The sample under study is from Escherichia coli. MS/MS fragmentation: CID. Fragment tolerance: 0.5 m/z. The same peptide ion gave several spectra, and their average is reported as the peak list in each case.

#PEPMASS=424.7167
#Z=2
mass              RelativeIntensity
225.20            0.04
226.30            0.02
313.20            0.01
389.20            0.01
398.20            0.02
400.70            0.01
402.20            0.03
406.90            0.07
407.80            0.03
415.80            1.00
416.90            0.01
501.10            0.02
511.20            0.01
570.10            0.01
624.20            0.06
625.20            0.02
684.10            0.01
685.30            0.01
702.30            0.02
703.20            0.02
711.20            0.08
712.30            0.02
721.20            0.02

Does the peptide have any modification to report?
No, nothing to report.

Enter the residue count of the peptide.
7 residues long.

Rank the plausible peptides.
HSLYSNK
Match confidence: very high, 99%

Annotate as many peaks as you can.
225.20 b2 | 415.80 p-H2O^2 | 624.20 y5 | 625.20 y5 iso1 | 711.20 y6 | 712.30 y6 iso1